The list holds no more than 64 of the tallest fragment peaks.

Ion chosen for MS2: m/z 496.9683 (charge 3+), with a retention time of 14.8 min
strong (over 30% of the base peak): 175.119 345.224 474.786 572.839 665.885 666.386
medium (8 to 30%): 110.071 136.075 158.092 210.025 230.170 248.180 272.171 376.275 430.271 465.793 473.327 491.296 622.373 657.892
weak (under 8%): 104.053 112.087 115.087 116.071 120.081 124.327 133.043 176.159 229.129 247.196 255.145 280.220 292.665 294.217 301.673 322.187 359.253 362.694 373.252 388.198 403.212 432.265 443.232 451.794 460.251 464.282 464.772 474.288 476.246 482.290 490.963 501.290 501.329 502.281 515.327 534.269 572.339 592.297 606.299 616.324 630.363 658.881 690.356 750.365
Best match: [TMT6plex]-K[TMT6plex]GTNAVDVAR (0.99)
PTMs: a TMT 6/10/11-plex tag on the N-terminus and a TMT 6/10/11-plex tag on K1
Formula: C58[13C]8H115N17[15N]2O19
Bond coverage: 8 of 9
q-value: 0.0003
Observed mass: 1487.883 Da
Ions assigned: b7^2 572.84, y1 175.12, y3 345.22, tag ion 230.17, b8^2 622.37, b5^2 465.79, y1-NH3 158.09, prec-NH3^3 491.30, b9^2 657.89, b4^2 430.27, b6^2 515.33, prec-H2O^3 490.96, imm(R-NH3) 112.09, y2-NH3 229.13, b1^2 294.22, b3^2 373.25, y4 460.25

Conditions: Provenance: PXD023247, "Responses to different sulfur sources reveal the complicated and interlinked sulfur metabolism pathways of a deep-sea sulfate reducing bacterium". This one is from Oceanidesulfovibrio marinus. Experimental condition: run type: fraction series; strain: CS1; material: cells. Digestion was done with trypsin. The spectra come from Q Exactive Plus, and fragmentation was by HCD.